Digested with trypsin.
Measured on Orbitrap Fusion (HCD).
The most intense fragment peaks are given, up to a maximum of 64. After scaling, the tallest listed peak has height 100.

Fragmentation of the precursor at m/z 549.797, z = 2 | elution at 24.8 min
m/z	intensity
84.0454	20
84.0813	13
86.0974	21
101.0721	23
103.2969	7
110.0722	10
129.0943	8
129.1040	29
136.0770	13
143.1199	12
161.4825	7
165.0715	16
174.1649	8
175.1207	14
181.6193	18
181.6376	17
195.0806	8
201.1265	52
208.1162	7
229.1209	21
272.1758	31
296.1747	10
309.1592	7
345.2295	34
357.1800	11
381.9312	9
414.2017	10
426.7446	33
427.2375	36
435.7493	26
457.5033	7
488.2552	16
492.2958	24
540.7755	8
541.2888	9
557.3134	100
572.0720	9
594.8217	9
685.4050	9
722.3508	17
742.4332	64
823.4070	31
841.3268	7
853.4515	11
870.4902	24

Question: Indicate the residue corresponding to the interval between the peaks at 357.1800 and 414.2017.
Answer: Gap 57.0217: glycine (G), residue mass 57.0215.

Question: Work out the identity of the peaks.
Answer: imm Q-NH3 = 84.0454, imm K-NH3 = 84.0813, imm L/I = 86.0974, imm Q = 101.0721, y1 = 175.1207, a2 = 201.1265, b2 = 229.1209, y3 = 345.2295, b3 = 357.1800, b4 = 414.2017, y8-H2O 2+ = 426.7446, y8-NH3 2+ = 427.2375, y8 2+ = 435.7493, y9 2+ = 492.2958, parent-NH3 2+ = 541.2888, y5 = 557.3134, y6 = 685.4050, y7 = 742.4332, y8-NH3 = 853.4515, y8 = 870.4902

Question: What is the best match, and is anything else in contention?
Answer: DLQGKPDGLR, probability 0.99